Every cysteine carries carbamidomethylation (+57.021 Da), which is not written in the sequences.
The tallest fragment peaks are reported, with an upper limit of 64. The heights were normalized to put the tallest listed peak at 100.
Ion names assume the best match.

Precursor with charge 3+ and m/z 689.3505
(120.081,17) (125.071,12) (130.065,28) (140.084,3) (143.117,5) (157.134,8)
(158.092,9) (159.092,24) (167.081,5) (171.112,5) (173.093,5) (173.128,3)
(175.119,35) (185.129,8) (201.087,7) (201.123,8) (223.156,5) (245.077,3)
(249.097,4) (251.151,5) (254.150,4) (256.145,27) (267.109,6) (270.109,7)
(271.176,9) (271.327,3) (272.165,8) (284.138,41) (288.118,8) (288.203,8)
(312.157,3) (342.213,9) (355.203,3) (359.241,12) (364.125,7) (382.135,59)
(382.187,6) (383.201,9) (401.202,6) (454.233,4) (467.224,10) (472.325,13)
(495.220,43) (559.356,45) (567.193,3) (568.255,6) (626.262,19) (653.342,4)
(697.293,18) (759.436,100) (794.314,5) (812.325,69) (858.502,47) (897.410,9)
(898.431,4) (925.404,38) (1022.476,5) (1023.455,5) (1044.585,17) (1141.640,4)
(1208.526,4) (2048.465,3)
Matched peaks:
143.117 VA-CO internal
157.134 IA-CO internal
158.092 y1-NH3
159.092 W immonium
171.112 VA internal
173.093 AE-CO internal
173.128 SI-CO internal
175.119 y1
185.129 IA internal
201.087 AE internal
201.123 SI internal
223.156 HL-CO internal
245.077 b2
249.097 EH-H2O internal
251.151 HL internal
256.145 PW-CO internal
267.109 EH internal
270.109 AES-H2O internal
271.176 y2-NH3
284.138 PW internal
288.118 AES internal
288.203 y2
342.213 y3-NH3
359.241 y3
364.125 b3-H2O
382.135 b3
401.202 AESI internal
467.224 a4
472.325 y4
495.220 b4
559.356 y5
626.262 b5
697.293 b6
759.436 y7
794.314 b7-H2O
812.325 b7
858.502 y8
897.410 a8
925.404 b8
1044.585 y9
1141.640 y10
Hits:
1) DEHLMADLPWVAESIALR - secure, 99%
PTMs: none | Elemental formula: C92H144N24O28S | Calculated mass: 2065.0303 Da | Source protein: Phosphoenolpyruvate carboxylase (ppc, B4F183) | Protein's organism: Proteus mirabilis | Residues whose order the peaks leave open: D1-E2, A12-E13

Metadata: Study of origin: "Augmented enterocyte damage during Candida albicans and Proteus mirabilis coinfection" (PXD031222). Species in the dataset: Candida albicans and Proteus mirabilis HI4320. Conditions of this sample: strain: HI4320; medium: KBM cell culture medium; treatment: none (unconditioned medium); time: 5 h. Proteins were subjected to digestion with trypsin. The measurements were made on Q Exactive HF.